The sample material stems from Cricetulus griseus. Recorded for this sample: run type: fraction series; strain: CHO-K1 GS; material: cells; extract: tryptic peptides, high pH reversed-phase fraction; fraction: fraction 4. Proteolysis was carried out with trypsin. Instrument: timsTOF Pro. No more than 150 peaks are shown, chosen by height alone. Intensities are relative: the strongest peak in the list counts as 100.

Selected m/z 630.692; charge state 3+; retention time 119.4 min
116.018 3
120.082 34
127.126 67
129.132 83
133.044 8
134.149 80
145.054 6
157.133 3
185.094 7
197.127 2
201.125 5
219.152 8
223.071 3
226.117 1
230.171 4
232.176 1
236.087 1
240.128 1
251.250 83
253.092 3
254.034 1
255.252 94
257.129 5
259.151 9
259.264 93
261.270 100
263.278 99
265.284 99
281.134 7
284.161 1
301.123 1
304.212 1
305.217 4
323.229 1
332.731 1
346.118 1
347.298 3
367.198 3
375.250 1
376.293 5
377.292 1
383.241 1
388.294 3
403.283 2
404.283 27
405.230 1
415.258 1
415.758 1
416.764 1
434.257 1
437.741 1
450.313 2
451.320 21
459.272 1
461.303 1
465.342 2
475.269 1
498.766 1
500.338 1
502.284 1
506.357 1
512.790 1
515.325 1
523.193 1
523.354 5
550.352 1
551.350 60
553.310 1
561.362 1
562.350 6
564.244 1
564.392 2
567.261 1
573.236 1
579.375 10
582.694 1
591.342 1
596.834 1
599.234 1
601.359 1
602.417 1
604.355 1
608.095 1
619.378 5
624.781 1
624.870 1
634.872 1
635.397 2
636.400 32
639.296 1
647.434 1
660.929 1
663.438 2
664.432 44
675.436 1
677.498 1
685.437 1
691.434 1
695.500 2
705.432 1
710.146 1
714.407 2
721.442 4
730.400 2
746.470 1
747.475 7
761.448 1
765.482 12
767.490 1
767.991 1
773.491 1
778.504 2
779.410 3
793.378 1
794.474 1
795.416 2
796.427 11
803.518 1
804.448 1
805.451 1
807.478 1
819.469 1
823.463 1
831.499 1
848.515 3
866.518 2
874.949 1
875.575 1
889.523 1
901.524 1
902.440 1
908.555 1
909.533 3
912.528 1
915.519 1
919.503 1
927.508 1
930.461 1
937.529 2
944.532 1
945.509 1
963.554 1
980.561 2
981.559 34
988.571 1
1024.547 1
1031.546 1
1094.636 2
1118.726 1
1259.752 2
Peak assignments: 120.082 imm(F) | 127.126 reporter ion | 129.132 reporter ion | 133.044 imm(C(cam)) | 134.149 reporter ion | 346.118 int(C(+57.02)GQ) | 376.293 a1 | 404.283 b1 | 451.320 y1 | 523.354 a2 | 551.350 b2 | 562.350 y2-NH3 | 579.375 y2 | 619.378 y3-NH3 | 636.400 y3 | 664.432 b3 | 747.475 b4-H2O | 765.482 b4 | 779.410 y4-NH3 | 796.427 y4 | 848.515 b5-H2O | 866.518 b5 | 963.554 b6-H2O | 981.559 b6 | 1024.547 y6 | 1094.636 b7
Leading candidate: (+304.21)-VFITTDLC(+57.02)GQK(+304.21), probability 0.99
Mods: a TMTpro tag on the N-terminus, carbamidomethylation on C8 and a TMTpro tag on K11
Theoretical neutral mass: 1889.0578 Da
Bond coverage: 10 of 10